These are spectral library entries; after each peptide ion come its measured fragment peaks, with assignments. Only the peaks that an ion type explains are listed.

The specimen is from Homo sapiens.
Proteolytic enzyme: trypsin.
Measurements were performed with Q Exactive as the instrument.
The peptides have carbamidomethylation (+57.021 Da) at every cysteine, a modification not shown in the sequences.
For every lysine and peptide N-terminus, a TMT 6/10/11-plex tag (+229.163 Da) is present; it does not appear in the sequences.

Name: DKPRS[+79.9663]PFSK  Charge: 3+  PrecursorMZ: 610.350
112.09   5 = R-NH3 immonium
230.17   100 = tag ion
317.20   3 = a(1)
345.20   13 = b(1)
351.73   8 = b(2)++
376.27   21 = y(1)
463.31   8 = y(2)
478.31   4 = b(4)++
512.82   13 = b(5)-H3PO4++
515.30   4 = y(7)-H3PO4++
577.69   10 = parent-H3PO4+++
702.46   5 = b(2)
707.43   21 = y(4)
776.45   5 = y(5)-H3PO4
1219.66   2 = b(6)
Confidence: 0.99

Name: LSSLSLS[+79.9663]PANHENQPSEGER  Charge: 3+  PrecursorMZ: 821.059
110.07   50 = H immonium
112.09   4 = R-NH3 immonium
158.09   5 = y(1)-NH3
167.08   11 = internal PS-H2O
169.10   3 = internal PA
175.12   21 = y(1)
185.09   5 = internal PS
187.07   3 = internal EG
201.12   3 = internal SL
226.12   8 = internal QP
230.17   100 = tag ion
239.11   5 = internal HE-CO
249.10   3 = internal HE-H2O
252.11   6 = internal NH
267.11   6 = internal HE
283.14   3 = internal PAN
287.13   4 = y(2)-NH3
315.26   13 = a(1)
343.25   22 = b(1)
344.16   4 = y(3)-NH3
361.18   14 = y(3)
430.29   11 = b(2)
489.33   4 = a(3)
499.31   6 = b(3)-H2O
500.20   3 = internal PSEGE
517.32   20 = b(3)
602.41   11 = a(4)
612.39   4 = b(4)-H2O
630.40   23 = b(4)
657.28   4 = y(6)-NH3
674.31   30 = y(6)
699.42   8 = b(5)-H2O
717.43   24 = b(5)
781.41   3 = b(13)-H3PO4++
785.34   6 = y(7)-NH3
802.37   7 = y(7)
899.39   4 = y(8)-NH3
899.54   11 = b(7)-H3PO4
916.41   22 = y(8)
1027.44   3 = y(9)-H2O
1028.44   4 = y(9)-H2O M+1
1045.45   17 = y(9)
1067.63   3 = b(9)-H3PO4
1181.67   7 = b(10)-H3PO4
1182.51   5 = y(10)
Confidence: 0.98

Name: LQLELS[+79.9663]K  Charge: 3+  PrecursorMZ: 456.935
223.15   4 = y(2)-H3PO4++
230.17   56 = tag ion
315.26   18 = a(1)
343.25   54 = b(1)
376.27   20 = y(1)
443.32   15 = a(2)
445.30   46 = y(2)-H3PO4
471.31   100 = b(2)
556.40   11 = a(3)
558.38   27 = y(3)-H3PO4
567.37   2 = b(3)-NH3
584.39   25 = b(3)
685.44   7 = a(4)
687.42   5 = y(4)-H3PO4
713.44   14 = b(4)
Confidence: 0.99